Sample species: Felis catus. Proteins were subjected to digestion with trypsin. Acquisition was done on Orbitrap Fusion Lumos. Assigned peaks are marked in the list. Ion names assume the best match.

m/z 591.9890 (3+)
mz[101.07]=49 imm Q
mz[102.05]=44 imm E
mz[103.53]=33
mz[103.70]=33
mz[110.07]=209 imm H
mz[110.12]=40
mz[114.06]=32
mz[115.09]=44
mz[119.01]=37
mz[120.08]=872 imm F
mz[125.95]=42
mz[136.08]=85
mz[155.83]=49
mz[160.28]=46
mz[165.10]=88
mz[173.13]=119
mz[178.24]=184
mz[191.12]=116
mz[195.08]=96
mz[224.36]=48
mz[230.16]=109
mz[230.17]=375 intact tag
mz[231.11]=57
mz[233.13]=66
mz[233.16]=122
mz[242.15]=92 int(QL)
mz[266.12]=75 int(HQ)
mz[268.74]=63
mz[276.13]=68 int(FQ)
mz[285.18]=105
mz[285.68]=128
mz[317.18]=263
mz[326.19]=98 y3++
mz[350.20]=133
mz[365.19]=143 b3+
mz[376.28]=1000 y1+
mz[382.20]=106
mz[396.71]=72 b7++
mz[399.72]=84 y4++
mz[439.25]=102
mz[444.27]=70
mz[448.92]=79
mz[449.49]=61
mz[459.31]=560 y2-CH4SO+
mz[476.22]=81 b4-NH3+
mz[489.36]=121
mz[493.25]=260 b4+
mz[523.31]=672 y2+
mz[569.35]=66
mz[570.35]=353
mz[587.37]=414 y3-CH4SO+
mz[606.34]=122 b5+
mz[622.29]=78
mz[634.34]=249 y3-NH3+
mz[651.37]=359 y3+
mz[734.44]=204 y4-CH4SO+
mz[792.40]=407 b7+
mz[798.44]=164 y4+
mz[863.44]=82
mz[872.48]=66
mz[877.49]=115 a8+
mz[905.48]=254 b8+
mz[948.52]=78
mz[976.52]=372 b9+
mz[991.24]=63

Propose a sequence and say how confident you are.
LNHQLEGLAFQM(ox)K(tmt)
Assignment confidence: very high
Not ruled out: none in contention

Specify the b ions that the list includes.
b3, b4, b5, b7, b8 and b9.